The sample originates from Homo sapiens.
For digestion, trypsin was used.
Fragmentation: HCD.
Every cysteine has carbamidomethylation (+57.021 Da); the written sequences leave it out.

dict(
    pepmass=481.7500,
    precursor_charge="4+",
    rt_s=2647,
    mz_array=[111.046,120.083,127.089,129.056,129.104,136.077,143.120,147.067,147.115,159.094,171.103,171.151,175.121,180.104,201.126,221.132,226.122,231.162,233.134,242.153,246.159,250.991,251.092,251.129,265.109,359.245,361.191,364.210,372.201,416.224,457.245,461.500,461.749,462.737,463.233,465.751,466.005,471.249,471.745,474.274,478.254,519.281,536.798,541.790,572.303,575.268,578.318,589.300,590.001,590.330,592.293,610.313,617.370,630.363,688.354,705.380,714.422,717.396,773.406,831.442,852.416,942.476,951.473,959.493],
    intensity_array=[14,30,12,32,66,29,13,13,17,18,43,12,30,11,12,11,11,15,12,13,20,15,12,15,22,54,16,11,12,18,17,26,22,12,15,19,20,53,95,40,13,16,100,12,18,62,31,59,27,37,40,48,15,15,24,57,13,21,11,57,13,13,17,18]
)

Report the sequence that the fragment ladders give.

A precursor at m/z 481.7500 with charge 4+ means a neutral mass of 1922.971 Da.

y ladder (C-terminus first), start = water + proton (19.018):
y1 175.121: +156.103 = R
y2 246.159: +71.038 = A
y3 359.245: +113.086 = L/I
y4 474.274: +115.029 = D
y5 589.300: +115.026 = D
y6 717.396: +128.096 = K
y7 831.442: +114.046 = N
y8 959.493: +128.051 = Q
From: last y ion; to: whole peptide (MH+); difference: 964.49 = an unassigned stretch

We read the b series from the N-terminus, starting from a proton (1.007):
b ion 478.254: +477.247 = an unassigned stretch
b ion 592.293: +114.039 = N
b ion 705.380: +113.087 = L/I
b ion 852.416: +147.036 = M(+15.99)

b 852.416 plus y 959.493 differs from the neutral mass plus two protons by 113.08 = L/I

Result: (477.247 Da)NLM(+15.99)LQNKDDLAR, incomplete where a mass is shown. L stands for leucine or isoleucine, which have the same mass.

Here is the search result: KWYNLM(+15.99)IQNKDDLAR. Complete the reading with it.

KWY accounts for the 477.247 gap (calc. 477.238).
Total: 1922.967 Da calculated, 1922.971 Da from the precursor.

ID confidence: almost certain
Assignments: Y immonium (136.077); W immonium (159.094); y1 (175.121); int. IQ (242.153); y2 (246.159); y3 (359.245); y7 2+ (416.224); y4-NH3 (457.245); prec-CH4SO 4+ (465.751); prec-CH4SO 4+ isotope (466.005); y8-H2O 2+ (471.249); y8-NH3 2+ (471.745); y4 (474.274); b3 (478.254); y9 2+ (536.798); b4-NH3 (575.268); y10-CH4SO 2+ (578.318); y5 (589.300); b4 (592.293); y10 2+ (610.313); b5-NH3 (688.354); b5 (705.380); y6 (717.396); y7 (831.442); b6 (852.416); y8-NH3 (942.476); y8 (959.493)